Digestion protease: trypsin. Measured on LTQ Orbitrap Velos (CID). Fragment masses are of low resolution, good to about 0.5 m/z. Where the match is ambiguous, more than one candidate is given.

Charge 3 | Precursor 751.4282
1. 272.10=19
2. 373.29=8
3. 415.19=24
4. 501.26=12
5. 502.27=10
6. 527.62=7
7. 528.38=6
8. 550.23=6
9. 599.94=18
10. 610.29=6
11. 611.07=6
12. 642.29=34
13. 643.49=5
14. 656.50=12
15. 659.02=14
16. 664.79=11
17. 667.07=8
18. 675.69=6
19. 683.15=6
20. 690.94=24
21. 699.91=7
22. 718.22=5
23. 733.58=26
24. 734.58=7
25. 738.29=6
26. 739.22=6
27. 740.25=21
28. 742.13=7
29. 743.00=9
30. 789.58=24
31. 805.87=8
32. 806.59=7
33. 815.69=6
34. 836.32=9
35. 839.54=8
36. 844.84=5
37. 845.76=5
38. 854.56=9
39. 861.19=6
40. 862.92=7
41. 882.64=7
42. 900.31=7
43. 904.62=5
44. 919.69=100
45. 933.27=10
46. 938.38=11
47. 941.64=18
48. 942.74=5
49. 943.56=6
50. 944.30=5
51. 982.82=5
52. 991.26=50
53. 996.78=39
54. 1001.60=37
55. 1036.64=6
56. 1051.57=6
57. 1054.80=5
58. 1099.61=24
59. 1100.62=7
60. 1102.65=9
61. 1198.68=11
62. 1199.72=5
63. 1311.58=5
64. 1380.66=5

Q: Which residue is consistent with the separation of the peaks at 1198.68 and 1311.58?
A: With a residue mass of 113.08, leucine or isoleucine (L/I) matches the gap of 112.90.

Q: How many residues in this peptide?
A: 20 amino acid residues.

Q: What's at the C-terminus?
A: R, arginine.

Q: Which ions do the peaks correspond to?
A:
m/z 272.10: y(2)
m/z 415.19: y(3)
m/z 642.29: y(5)
m/z 854.56: y(7)
m/z 941.64: y(8)
m/z 1054.80: y(9)
m/z 904.62: y(16)^2
m/z 996.78: y(18)^2
m/z 943.56: b(8)
m/z 1099.61: b(10)
m/z 550.23: b(10)^2
m/z 1198.68: b(11)
m/z 599.94: b(11)^2
m/z 1311.58: b(12)
m/z 656.50: b(12)^2
m/z 699.91: b(13)^2
m/z 805.87: b(15)^2
m/z 862.92: b(16)^2
m/z 919.69: b(17)^2
m/z 991.26: b(18)^2
m/z 1036.64: y(9)-H2O
m/z 690.94: b(13)-H2O^2
m/z 643.49: y(5) 13C
m/z 942.74: y(8) 13C
m/z 1100.62: b(10) 13C
m/z 1199.72: b(11) 13C

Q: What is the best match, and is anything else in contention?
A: FLPSEQIQGVVISVINLE[+14.0157]PR
Chance of being right: 90%
Close rivals: nothing close

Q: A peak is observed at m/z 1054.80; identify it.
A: m/z 1054.80: y(9), the last 9 residues (ISVINLEPR), charge 1+.

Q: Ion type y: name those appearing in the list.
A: y2, y3, y5, y7, y8, y9, y16 and y18.